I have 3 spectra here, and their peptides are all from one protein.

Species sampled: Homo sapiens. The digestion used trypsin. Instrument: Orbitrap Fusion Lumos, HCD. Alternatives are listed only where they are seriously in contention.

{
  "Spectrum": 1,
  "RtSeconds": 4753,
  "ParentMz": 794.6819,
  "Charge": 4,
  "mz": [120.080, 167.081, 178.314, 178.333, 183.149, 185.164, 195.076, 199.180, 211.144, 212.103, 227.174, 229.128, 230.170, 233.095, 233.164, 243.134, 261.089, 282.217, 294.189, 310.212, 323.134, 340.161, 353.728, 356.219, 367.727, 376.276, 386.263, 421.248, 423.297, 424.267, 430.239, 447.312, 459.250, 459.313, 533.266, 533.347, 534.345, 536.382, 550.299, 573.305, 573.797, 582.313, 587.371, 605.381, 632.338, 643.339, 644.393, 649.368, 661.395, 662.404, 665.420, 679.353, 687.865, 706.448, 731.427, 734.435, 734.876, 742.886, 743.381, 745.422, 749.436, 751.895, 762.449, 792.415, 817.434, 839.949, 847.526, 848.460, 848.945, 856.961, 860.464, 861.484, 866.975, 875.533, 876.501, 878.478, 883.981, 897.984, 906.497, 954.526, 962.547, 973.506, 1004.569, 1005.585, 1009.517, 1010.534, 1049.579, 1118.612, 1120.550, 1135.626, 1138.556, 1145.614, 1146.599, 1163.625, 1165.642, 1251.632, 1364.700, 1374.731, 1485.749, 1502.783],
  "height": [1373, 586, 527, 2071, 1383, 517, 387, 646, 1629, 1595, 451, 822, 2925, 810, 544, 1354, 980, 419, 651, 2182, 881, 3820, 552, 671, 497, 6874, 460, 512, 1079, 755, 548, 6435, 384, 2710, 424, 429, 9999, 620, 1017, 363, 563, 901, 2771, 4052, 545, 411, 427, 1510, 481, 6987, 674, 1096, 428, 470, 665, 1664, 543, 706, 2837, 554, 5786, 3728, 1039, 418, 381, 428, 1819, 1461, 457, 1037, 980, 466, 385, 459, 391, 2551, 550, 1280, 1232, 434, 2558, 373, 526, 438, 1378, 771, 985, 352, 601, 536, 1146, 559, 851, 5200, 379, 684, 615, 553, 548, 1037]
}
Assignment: TK[TMT6plex]QFIDSNPNQPLVILEMESGASAK[TMT6plex] 98%
Fragment matches:
120.080,F immonium
183.149,int PL-CO
199.180,int IL-CO
211.144,int PL
212.103,int NP
227.174,int IL
230.170,whole tag
233.095,int EM-CO
243.134,int LE
261.089,int EM
294.189,b3++
310.212,int PLV
340.161,int PNQ
356.219,int ILE
367.727,b4++
376.276,y1
423.297,int PLVI
424.267,b5++
447.312,y2
459.313,b2
534.345,y3
536.382,int PLVIL
550.299,int PNQPL
573.797,b8-NH3++
582.313,b8++
587.371,b3
605.381,y4
644.393,y5-H2O
649.368,int PNQPLV
662.404,y5
665.420,int PLVILE
679.353,b10-NH3++
687.865,b10++
706.448,a4
731.427,y6-H2O
734.435,b4
742.886,b11-H2O++
743.381,b11-NH3++
749.436,y6
751.895,b11++
847.526,b5
856.961,b13++
860.464,y7-H2O
878.478,y7
897.984,b14-NH3++
906.497,b14++
954.526,b15-NH3++
962.547,b6
1009.517,y8
1049.579,b7
1120.550,y9-H2O
1135.626,a8
1138.556,y9
1145.614,b8-H2O
1146.599,b8-NH3
1163.625,b8
1374.731,b10
1485.749,b11-NH3
1502.783,b11

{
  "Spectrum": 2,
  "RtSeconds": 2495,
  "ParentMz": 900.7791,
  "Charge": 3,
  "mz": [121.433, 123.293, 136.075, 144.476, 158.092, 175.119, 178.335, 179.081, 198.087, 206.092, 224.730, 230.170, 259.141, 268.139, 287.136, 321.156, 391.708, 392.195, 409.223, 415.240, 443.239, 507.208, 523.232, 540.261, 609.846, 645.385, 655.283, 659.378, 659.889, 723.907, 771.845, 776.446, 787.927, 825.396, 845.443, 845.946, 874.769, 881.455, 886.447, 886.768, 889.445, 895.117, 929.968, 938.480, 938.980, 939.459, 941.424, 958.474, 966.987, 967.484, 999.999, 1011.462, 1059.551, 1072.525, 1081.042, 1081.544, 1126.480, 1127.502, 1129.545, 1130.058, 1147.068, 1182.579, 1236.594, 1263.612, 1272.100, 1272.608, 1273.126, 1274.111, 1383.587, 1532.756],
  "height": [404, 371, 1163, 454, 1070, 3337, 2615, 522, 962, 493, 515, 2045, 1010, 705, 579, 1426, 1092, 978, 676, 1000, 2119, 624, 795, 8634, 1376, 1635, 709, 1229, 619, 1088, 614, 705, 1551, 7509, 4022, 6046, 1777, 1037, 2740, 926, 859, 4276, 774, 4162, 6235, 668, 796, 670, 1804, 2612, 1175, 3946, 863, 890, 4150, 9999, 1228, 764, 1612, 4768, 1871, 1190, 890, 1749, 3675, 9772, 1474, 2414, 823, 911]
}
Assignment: GTGARPYTGK[TMT6plex]VGAEDADGIDMAYR 99%
Fragment matches:
136.075,Y immonium
158.092,y1-NH3
175.119,y1
198.087,b3-H2O
230.170,whole tag
259.141,a4
287.136,b4
321.156,y2-NH3
392.195,y3-NH3
409.223,y3
415.240,a5
443.239,b5
523.232,y4-NH3
540.261,y4
609.846,b10++
655.283,y5
659.378,b11++
776.446,int PYTGK[TMT6plex]
787.927,b14++
825.396,y7
845.443,b15++
845.946,b15++ iso1
895.117,prec-NH3+++
929.968,b17-NH3++
938.480,b17++
938.980,b17++ iso1
958.474,b18-NH3++
966.987,b18++
967.484,b18++ iso1
1011.462,y9
1072.525,b20-NH3++
1081.042,b20++
1081.544,b20++ iso1
1126.480,y10
1129.545,y19++
1263.612,b23++
1383.587,y13

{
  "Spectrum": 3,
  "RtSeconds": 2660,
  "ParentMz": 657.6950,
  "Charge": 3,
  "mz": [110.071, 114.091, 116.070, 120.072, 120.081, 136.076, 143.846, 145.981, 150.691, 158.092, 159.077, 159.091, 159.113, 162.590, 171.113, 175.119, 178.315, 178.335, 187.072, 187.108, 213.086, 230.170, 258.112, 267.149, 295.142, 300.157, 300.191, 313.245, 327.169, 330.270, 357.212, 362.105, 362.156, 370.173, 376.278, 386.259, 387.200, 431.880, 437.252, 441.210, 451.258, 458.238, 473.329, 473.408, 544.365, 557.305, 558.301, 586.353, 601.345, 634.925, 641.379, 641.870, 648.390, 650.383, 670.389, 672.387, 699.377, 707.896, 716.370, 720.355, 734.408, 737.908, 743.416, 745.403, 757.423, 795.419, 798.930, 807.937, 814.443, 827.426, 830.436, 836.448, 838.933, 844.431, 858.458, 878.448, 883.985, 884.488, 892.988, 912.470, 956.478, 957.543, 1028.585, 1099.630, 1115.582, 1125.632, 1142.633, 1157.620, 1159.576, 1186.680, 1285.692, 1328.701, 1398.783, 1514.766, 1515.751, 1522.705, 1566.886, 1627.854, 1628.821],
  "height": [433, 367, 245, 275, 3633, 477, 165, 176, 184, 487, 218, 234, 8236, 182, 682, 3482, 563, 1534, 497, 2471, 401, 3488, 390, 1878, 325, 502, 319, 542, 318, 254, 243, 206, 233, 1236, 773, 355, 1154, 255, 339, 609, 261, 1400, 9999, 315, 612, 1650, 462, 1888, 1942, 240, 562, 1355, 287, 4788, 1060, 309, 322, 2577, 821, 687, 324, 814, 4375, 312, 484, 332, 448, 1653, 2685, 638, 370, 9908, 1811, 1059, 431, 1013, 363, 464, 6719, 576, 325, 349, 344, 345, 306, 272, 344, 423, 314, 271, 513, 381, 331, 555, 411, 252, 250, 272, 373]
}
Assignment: SVLGEADQK[TMT6plex]GSLVAPDR 99%
Fragment matches:
158.092,y1-NH3
159.077,int GE-CO
159.113,a2
171.113,int LG
175.119,y1
187.072,int GE
187.108,b2
213.086,int PD
230.170,whole tag
300.157,int LGE
300.191,b3
357.212,b4
370.173,y3-NH3
387.200,y3
441.210,y4-NH3
458.238,y4
557.305,y5
586.353,y9++
641.379,y10-H2O++
641.870,y10-NH3++
650.383,y10++
670.389,y6
672.387,int ADQK[TMT6plex]
699.377,b12-NH3++
707.896,b12++
734.408,y12-H2O++
743.416,y12++
757.423,y7
798.930,y13-H2O++
807.937,y13++
814.443,y8
836.448,y14++
883.985,y15-H2O++
884.488,y15-H2O++ iso1
892.988,y15++

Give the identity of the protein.
Alanine--tRNA ligase, cytoplasmic (AARS1, P49588).

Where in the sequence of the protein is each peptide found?
GTGARPYTGKVGAEDADGIDMAYR (273-296), SVLGEADQKGSLVAPDR (617-633), TKQFIDSNPNQPLVILEMESGASAK (845-869).

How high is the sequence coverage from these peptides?
Covered: 66 of 968 residues = 7%.